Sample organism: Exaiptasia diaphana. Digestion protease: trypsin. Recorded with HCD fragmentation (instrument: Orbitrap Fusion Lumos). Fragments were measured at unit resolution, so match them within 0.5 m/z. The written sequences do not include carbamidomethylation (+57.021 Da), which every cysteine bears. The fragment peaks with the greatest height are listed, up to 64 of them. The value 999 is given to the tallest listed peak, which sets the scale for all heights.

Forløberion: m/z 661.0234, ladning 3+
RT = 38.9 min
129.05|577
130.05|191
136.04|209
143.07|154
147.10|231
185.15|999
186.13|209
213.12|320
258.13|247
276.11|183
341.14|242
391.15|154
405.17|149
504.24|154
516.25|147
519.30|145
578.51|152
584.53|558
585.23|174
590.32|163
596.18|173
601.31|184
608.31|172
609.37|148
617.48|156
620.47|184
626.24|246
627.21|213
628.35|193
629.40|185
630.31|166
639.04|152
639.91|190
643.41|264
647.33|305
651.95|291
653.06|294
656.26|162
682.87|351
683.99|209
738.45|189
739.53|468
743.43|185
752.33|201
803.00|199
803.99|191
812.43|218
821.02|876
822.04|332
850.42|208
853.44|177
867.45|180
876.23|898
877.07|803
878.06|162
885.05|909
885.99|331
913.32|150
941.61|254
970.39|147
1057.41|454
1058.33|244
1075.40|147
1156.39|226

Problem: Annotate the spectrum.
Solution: {"147.10": "y1", "276.11": "y2", "391.15": "y3", "519.30": "y4", "656.26": "y5", "743.43": "y6", "913.32": "y8", "970.39": "y9", "1057.41": "y10", "1156.39": "y11", "647.33": "y12++", "682.87": "y13++", "739.53": "y14++", "821.02": "y15++", "885.05": "y16++", "941.61": "y17++", "213.12": "b2", "341.14": "b3", "504.24": "b4", "853.44": "b16++", "129.05": "y1-H2O", "258.13": "y2-H2O", "185.15": "a2", "136.04": "imm. Y", "1058.33": "y10 13C"}

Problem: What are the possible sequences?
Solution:
* VIQYLAHVSGGLSHKDEK (99%)

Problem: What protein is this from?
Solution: Myosin heavy chain (A0A913XA98), residues 185 to 202 (not unique: other genes encoding it, 1).

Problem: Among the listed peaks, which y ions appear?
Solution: y1, y2, y3, y4, y5, y6, y8, y9, y10, y11, y12, y13, y14, y15, y16 and y17.